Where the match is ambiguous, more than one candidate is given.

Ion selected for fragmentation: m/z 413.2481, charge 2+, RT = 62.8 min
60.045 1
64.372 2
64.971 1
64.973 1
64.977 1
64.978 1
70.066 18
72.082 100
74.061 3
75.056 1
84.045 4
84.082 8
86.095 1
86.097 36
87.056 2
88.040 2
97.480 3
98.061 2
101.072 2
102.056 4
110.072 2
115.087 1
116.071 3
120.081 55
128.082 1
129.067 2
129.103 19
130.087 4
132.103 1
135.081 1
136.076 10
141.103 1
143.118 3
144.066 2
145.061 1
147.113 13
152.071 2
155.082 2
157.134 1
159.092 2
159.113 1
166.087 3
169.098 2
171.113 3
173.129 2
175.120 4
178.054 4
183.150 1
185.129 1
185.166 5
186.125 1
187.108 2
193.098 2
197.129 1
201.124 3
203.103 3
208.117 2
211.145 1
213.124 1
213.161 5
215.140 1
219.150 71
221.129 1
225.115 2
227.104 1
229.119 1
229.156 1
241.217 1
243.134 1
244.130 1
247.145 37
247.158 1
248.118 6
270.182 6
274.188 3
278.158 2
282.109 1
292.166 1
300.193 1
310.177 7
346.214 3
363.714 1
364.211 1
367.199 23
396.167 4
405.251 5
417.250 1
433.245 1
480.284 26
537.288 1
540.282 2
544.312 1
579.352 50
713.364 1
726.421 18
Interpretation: VFVIGYK 99%
Theoretical neutral mass: 824.4796 Da
Precursor mass error: +2.4 ppm
Backbone bonds with an ion: 6 of 6
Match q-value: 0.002
Precursor neutral mass: 824.482 Da
Residues the ladder does not order: none
Ions assigned:
- y1, 147.113
- y2, 310.177
- y3, 367.199
- y4, 480.284
- y5, 579.352
- y6, 726.421
- y6²⁺, 363.714
- b2, 247.145
- b3, 346.214
- y1-H2O, 129.103
- y1-NH3, 130.087
- y2-H2O, 292.166
- a2, 219.150
- int. IG-CO, 143.118
- int. IG, 171.113
- int. VI-CO, 185.166
- int. VI, 213.161
- int. VIG, 270.182
- int. FVIG, 417.250
- int. VIGY, 433.245
- V immonium, 72.082
- K-NH3 immonium, 84.082
- L/I immonium, 86.097
- F immonium, 120.081
- Y immonium, 136.076

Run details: Digestion: trypsin. Setup: Q Exactive, HCD.